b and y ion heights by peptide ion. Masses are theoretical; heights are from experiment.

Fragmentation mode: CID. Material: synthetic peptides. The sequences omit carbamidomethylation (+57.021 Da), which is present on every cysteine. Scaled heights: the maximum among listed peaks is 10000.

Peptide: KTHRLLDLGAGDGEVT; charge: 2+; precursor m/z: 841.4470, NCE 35
- (348.177,14) = y3
- (367.209,45) = b3
- (405.198,73) = y4
- (489.298,90) = b8(2+)
- (517.809,75) = b9(2+)
- (520.225,75) = y5
- (523.310,265) = b4
- (553.327,150) = b10(2+)
- (577.246,186) = y6
- (636.394,262) = b5
- (639.352,2593) = b12(2+)
- (648.284,150) = y7
- (658.346,94) = y13(2+)
- (667.862,606) = b13(2+)
- (705.305,653) = y8
- (726.876,568) = y14(2+)
- (732.384,4573) = b14(2+)
- (749.478,1293) = b6
- (777.400,833) = y15(2+)
- (781.918,10000) = b15(2+)
- (818.389,1741) = y9
- (864.505,3491) = b7
- (933.416,303) = y10
- (977.589,1610) = b8
- (1034.611,491) = b9
- (1046.500,101) = y11
- (1105.648,836) = b10
- (1159.584,90) = y12
- (1162.669,226) = b11
- (1277.696,579) = b12
- (1315.685,223) = y13
- (1334.718,50) = b13
- (1452.744,222) = y14
- (1463.760,138) = b14
- (1553.792,92) = y15
- (1562.828,7) = b15

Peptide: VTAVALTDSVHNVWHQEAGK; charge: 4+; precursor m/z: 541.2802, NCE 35
- (201.123,1721) = b2
- (204.134,68) = y2
- (223.782,33) = y6(3+)
- (272.160,464) = b3
- (275.171,211) = y3
- (285.808,122) = y7(3+)
- (318.831,120) = y8(3+)
- (335.169,126) = y6(2+)
- (371.229,779) = b4
- (402.532,301) = y10(3+)
- (404.214,317) = y4
- (428.209,598) = y7(2+)
- (435.555,301) = y11(3+)
- (442.266,685) = b5
- (464.565,1135) = y12(3+)
- (477.743,439) = y8(2+)
- (502.908,1044) = y13(3+)
- (532.273,2229) = y5
- (534.765,490) = y9(2+)
- (547.796,219) = b11(2+)
- (555.350,234) = b6
- (574.285,1652) = y15(3+)
- (603.294,1029) = y10(2+)
- (629.983,1346) = b17(3+)
- (630.987,10000) = y17(3+)
- (652.828,440) = y11(2+)
- (654.351,657) = b13(2+)
- (669.331,489) = y6
- (696.344,1238) = y12(2+)
- (747.391,70) = b14(2+)
- (753.858,956) = y13(2+)
- (771.425,196) = b8
- (804.382,3301) = y14(2+)
- (815.920,70) = b15(2+)
- (855.411,214) = y7
- (858.457,38) = b9
- (860.924,1750) = y15(2+)
- (896.442,5146) = y16(2+)
- (944.471,22) = b17(2+)
- (945.977,350) = y17(2+)
- (954.479,47) = y8
- (957.525,13) = b10
- (981.495,9) = y18(2+)
- (1008.500,31) = b19(2+)
- (1068.522,15) = y9
- (1205.581,3) = y10
- (1208.627,7) = b12

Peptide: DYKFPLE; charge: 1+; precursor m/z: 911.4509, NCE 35
- (261.145,32) = y2
- (279.098,22) = b2
- (358.197,779) = y3
- (407.193,1133) = b3
- (505.266,2610) = y4
- (554.261,10000) = b4
- (633.361,938) = y5
- (651.314,265) = b5
- (764.398,1508) = b6
- (796.424,2360) = y6

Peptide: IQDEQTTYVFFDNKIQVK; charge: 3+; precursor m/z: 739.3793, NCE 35
- (242.150,307) = b2
- (244.166,45) = y4(2+)
- (246.181,21) = y2
- (308.213,8) = y5(2+)
- (357.177,157) = b3
- (365.235,46) = y6(2+)
- (374.240,70) = y3
- (486.219,65) = b4
- (487.324,63) = y4
- (496.282,81) = y8(2+)
- (569.816,124) = y9(2+)
- (614.278,96) = b5
- (615.419,97) = y5
- (619.351,102) = y10(2+)
- (700.882,40) = y11(2+)
- (715.326,90) = b6
- (729.462,276) = y6
- (751.406,174) = y12(2+)
- (801.930,638) = y13(2+)
- (816.373,53) = b7
- (844.489,89) = y7
- (865.959,647) = y14(2+)
- (921.949,181) = b15(2+)
- (930.481,1000) = y15(2+)
- (979.437,527) = b8
- (985.978,71) = b16(2+)
- (987.994,10000) = y16(2+)
- (991.557,151) = y8
- (1035.513,123) = b17(2+)
- (1052.023,721) = y17(2+)
- (1078.505,39) = b9
- (1138.625,118) = y9
- (1225.573,23) = b10
- (1237.694,33) = y10
- (1372.642,4) = b11
- (1400.757,26) = y11
- (1487.669,7) = b12
- (1501.805,11) = y12
- (1601.712,25) = b13
- (1602.853,13) = y13
- (1729.807,9) = b14
- (1730.911,6) = y14

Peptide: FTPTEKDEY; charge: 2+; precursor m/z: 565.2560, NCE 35
- (182.081,255) = y1
- (249.123,2959) = b2
- (277.626,21) = y4(2+)
- (311.124,60) = y2
- (342.148,46) = y5(2+)
- (352.684,40) = b6(2+)
- (392.672,64) = y6(2+)
- (410.198,33) = b7(2+)
- (426.151,70) = y3
- (441.198,5425) = y7(2+)
- (491.722,344) = y8(2+)
- (554.246,139) = y4
- (576.266,88) = b5
- (683.288,476) = y5
- (704.361,55) = b6
- (784.336,502) = y6
- (819.388,148) = b7
- (881.389,10000) = y7
- (948.431,710) = b8
- (982.436,68) = y8

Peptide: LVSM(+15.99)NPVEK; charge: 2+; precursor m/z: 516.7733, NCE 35
- (147.113,28) = y1
- (213.160,1707) = b2
- (276.155,227) = y2
- (293.663,2) = y5(2+)
- (300.192,136) = b3
- (367.181,31) = y6(2+)
- (375.224,48) = y3
- (410.697,3120) = y7(2+)
- (447.227,181) = b4
- (460.231,828) = y8(2+)
- (472.277,589) = y4
- (561.270,220) = b5
- (586.320,905) = y5
- (658.323,47) = b6
- (733.355,452) = y6
- (757.391,345) = b7
- (820.387,10000) = y7
- (886.434,505) = b8
- (919.455,243) = y8

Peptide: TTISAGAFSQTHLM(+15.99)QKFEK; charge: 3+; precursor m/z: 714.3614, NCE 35
- (203.103,48) = b2
- (212.116,10) = y3(2+)
- (276.155,102) = y2
- (276.163,102) = y4(2+)
- (316.187,124) = b3
- (340.192,118) = y5(2+)
- (403.219,222) = b4
- (413.710,203) = y6(2+)
- (423.224,49) = y3
- (470.252,179) = y7(2+)
- (474.256,204) = b5
- (531.277,100) = b6
- (538.781,90) = y8(2+)
- (551.319,78) = y4
- (589.305,160) = y9(2+)
- (602.314,242) = b7
- (653.335,233) = y10(2+)
- (658.336,218) = b13(2+)
- (679.377,196) = y5
- (696.851,1636) = y11(2+)
- (731.853,120) = b14(2+)
- (749.383,45) = b8
- (770.385,1947) = y12(2+)
- (805.903,452) = y13(2+)
- (826.413,130) = y6
- (834.414,7935) = y14(2+)
- (836.415,151) = b9
- (859.930,150) = b16(2+)
- (869.933,3572) = y15(2+)
- (913.449,10000) = y16(2+)
- (933.464,488) = b17(2+)
- (939.497,179) = y7
- (964.473,108) = b10
- (997.986,179) = b18(2+)
- (1020.515,100) = y18(2+)
- (1065.521,71) = b11
- (1076.556,17) = y8
- (1177.603,13) = y9
- (1202.580,17) = b12
- (1315.664,34) = b13

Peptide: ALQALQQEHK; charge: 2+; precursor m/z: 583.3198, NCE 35
- (185.128,959) = b2
- (284.172,1293) = y2
- (313.187,2749) = b3
- (384.224,3364) = b4
- (413.214,1036) = y3
- (427.230,254) = y7(2+)
- (491.259,8003) = y8(2+)
- (497.308,2452) = b5
- (510.267,104) = b9(2+)
- (541.273,2632) = y4
- (547.801,2122) = y9(2+)
- (625.367,959) = b6
- (669.331,5801) = y5
- (753.425,699) = b7
- (782.416,6064) = y6
- (853.453,10000) = y7
- (882.468,1515) = b8
- (981.511,2444) = y8
- (1019.527,2644) = b9

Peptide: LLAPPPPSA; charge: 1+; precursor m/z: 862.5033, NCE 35
- (274.140,113) = y3
- (298.213,6) = b3
- (371.193,1261) = y4
- (468.245,1058) = y5
- (492.318,52) = b5
- (565.298,10000) = y6
- (589.371,55) = b6
- (636.335,1124) = y7
- (686.424,52) = b7
- (749.419,20) = y8
- (773.456,479) = b8

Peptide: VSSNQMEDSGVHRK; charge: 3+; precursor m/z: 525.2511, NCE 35
- (187.108,432) = b2
- (220.640,15) = y3(2+)
- (270.174,8) = y4(2+)
- (274.140,10) = b3
- (303.214,38) = y2
- (342.201,817) = y6(2+)
- (388.183,52) = b4
- (399.714,155) = y7(2+)
- (440.273,95) = y3
- (464.236,329) = y8(2+)
- (516.241,105) = b5
- (529.756,191) = y9(2+)
- (539.341,21) = y4
- (593.785,485) = y10(2+)
- (596.363,50) = y5
- (636.270,19) = b12(2+)
- (647.282,33) = b6
- (650.807,528) = y11(2+)
- (683.395,164) = y6
- (694.323,10000) = y12(2+)
- (714.320,79) = b13(2+)
- (737.839,6040) = y13(2+)
- (776.324,13) = b7
- (798.422,40) = y7
- (891.351,120) = b8
- (927.464,14) = y8
- (978.383,2) = b9
- (1035.405,9) = b10
- (1134.473,6) = b11
- (1271.532,1) = b12
- (1300.606,1) = y11

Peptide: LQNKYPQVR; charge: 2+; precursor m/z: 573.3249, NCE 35
- (175.119,221) = y1
- (242.150,1509) = b2
- (250.153,19) = y4(2+)
- (274.187,118) = y2
- (324.179,24) = b5(2+)
- (356.193,701) = b3
- (395.732,128) = y6(2+)
- (402.246,138) = y3
- (452.754,3320) = y7(2+)
- (484.288,1538) = b4
- (486.269,123) = b8(2+)
- (499.299,10000) = y4
- (516.783,1066) = y8(2+)
- (647.351,3457) = b5
- (662.362,8442) = y5
- (744.404,83) = b6
- (790.457,2220) = y6
- (872.462,104) = b7
- (904.500,6030) = y7
- (971.531,639) = b8
- (1032.558,25) = y8